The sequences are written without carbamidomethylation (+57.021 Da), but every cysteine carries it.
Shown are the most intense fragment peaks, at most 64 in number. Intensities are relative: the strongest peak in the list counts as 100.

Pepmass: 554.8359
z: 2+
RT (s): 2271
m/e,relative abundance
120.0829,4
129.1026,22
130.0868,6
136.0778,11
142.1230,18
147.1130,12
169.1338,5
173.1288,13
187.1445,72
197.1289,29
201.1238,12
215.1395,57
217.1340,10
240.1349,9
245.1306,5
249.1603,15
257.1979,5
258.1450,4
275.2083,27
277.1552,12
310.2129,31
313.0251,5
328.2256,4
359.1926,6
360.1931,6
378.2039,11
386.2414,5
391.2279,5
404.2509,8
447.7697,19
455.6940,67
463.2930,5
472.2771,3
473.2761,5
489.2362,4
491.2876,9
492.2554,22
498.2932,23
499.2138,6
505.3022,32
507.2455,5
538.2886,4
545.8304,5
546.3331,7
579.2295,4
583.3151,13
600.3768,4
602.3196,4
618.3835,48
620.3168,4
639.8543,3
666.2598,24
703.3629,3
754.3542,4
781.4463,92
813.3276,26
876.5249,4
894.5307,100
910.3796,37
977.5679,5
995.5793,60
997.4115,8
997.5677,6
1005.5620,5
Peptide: ITLYLTEKK, probability 99%
Modifications: none
Formula: C52H89N11O15
Monoisotopic mass: 1107.6540 Da
Precursor mass error: +3.0 ppm
Intensity explained: 71%
Backbone bonds with an ion: 8 of 8
Measured neutral mass: 1107.657 Da
Ions assigned:
- y7, 894.5307
- y6, 781.4463
- a2, 187.1445
- y8, 995.5793
- b2, 215.1395
- y5, 618.3835
- y4, 505.3022
- b3-H2O, 310.2129
- b2-H2O, 197.1289
- y2, 275.2083
- y8++, 498.2932
- y1-H2O, 129.1026
- y7++, 447.7697
- int LY-CO, 249.1603
- int LY, 277.1552
- y1, 147.1130
- immonium Y, 136.0778
- int TLY, 378.2039
- int EK-H2O, 240.1349
- b4, 491.2876
- y3, 404.2509
- y1-NH3, 130.0868
- int TLY-H2O, 360.1931
- int TEK, 359.1926
- b4-H2O, 473.2761
- y3-H2O, 386.2414
- a4, 463.2930
- y8-H2O, 977.5679
- y6++, 391.2279
- precursor-H2O++, 545.8304
- y2-H2O, 257.1979
- int YLTE, 507.2455
- y7-H2O, 876.5249
- y5-H2O, 600.3768
- b3, 328.2256
- int EK, 258.1450
- int LTEK, 472.2771

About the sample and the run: In terms of species, the sample is from Homo sapiens. Digestion was done with trypsin. Frag. method: HCD.